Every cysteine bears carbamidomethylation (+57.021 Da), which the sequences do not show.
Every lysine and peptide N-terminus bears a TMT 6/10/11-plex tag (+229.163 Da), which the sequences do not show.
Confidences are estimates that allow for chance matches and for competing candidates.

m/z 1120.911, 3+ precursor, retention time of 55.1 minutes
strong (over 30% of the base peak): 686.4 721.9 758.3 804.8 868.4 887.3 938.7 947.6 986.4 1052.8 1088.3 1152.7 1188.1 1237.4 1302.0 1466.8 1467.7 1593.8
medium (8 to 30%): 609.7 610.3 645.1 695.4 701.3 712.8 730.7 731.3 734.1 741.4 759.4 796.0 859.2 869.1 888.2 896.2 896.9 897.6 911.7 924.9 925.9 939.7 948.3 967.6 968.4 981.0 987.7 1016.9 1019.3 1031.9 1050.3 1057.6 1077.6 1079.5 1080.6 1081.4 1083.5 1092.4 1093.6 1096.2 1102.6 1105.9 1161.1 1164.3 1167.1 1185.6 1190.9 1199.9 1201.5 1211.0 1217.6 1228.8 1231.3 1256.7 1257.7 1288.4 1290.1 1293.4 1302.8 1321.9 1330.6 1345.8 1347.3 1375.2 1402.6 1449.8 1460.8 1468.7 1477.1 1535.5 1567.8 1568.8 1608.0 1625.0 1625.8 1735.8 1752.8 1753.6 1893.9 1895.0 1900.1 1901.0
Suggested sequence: DVVFNYLHATAFQGTPLAQAVEGPSENVR with an M+1 precursor [35%]; or DVVFNYLHATAFQGTPLAQ(+0.98)AVEGPSENVR [20%]; or DVVFNYLHATAFQ(+0.98)GTPLAQAVEGPSENVR [10%]
Precursor neutral mass: 3359.711 Da (M+1 peak)
Assignments (top candidate):
| m/z | ion |
|---|---|
| 1302.0 | b22++ |
| 1466.8 | y14 |
| 758.3 | y7 |
| 1237.4 | b21++ |
| 1188.1 | b20++ or y23-H2O++ |
| 938.7 | b15-H2O++ |
| 1088.3 | b18++ |
| 1467.7 | y14 M+1 |
| 887.3 | y8 |
| 1052.8 | b17++ |
| 986.4 | y9 |
| 947.6 | b15++ |
| 1593.8 | b28++ |
| 888.2 | y8 M+1 |
| 1080.6 | b7 |
| 1608.0 | b12 |
| 896.9 | b14++ |
| 1625.0 | y16 |
| 1057.6 | y10 |
| 759.4 | y7 M+1 |
| 1625.8 | y16 M+1 |
| 1256.7 | y12 |
| 734.1 | y14++ |
| 967.6 | b6 |
| 701.3 | y6 |
| 1752.8 | y17 |
| 1185.6 | y11 |
| 1753.6 | y17 M+1 |
| 695.4 | b10++ |
| 1895.0 | b15 M+1 |
| 1567.8 | y15 |
| 1893.9 | b15 |
| 968.4 | b6 M+1 |
| 1257.7 | y12 M+1 |
| 1900.1 | y18 |
| 1217.6 | b8 |
| 1460.8 | b11 |
| 1901.0 | y18 M+1 |
| 1735.8 | b13 |
| 1568.8 | y15 M+1 |

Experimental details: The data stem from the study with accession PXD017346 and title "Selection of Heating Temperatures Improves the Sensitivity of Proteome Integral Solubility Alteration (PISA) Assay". The sample is from Homo sapiens. The study evaluates how the choice of heating temperatures affects the sensitivity of the proteome integral solubility alteration (PISA) thermal shift assay. Human cell line lysate was treated with a ligand (here 10 mM NAD) or control, heated at selected temperatures (52 and 54 °C), and the soluble fractions were compared by TMT-based quantitative proteomics. The proteins were cleaved with trypsin. Instrument used: Orbitrap Fusion. Fragmentation used: CID. Expect fragment mass errors of up to 0.5 m/z.